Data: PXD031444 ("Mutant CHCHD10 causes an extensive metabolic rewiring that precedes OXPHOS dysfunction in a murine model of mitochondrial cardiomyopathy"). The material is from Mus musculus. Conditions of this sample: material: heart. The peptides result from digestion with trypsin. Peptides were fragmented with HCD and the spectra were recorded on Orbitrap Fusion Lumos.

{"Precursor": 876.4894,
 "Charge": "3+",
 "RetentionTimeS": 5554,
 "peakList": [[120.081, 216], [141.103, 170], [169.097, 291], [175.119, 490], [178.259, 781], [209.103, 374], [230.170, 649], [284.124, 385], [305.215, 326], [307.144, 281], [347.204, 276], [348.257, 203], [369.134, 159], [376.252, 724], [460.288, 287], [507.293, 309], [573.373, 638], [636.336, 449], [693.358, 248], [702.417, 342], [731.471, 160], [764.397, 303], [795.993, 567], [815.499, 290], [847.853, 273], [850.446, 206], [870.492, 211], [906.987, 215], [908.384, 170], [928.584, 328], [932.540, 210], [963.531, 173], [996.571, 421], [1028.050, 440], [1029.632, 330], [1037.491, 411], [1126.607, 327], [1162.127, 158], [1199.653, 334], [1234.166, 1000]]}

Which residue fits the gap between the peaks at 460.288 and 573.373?
The peaks are 113.085 apart, matching leucine or isoleucine (L/I) with residue mass 113.084.

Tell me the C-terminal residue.
Arginine, written R.

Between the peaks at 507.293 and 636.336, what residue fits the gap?
Measured gap 129.043 versus residue mass 129.043: a match to glutamate (E).

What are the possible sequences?
[+304.2071]-AMEGAGTDEK[+304.2071]TLIEILATR (99%)

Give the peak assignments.
175.119 y1, 305.215 whole tag, 347.204 y3, 348.257 a1, 376.252 b1, 460.288 y4, 507.293 b2, 573.373 y5, 636.336 b3, 693.358 b4, 702.417 y6, 731.471 y10 2+, 764.397 b5, 795.993 y11 2+, 815.499 y7, 850.446 b11 2+, 870.492 prec-H2O 3+, 906.987 b12 2+, 928.584 y8, 932.540 y14 2+, 963.531 b13 2+, 996.571 y16 2+, 1028.050 b14 2+, 1029.632 y9, 1037.491 b8, 1126.607 y18 2+

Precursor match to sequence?
Theoretical m/z 876.4905; mass error -1.3 ppm.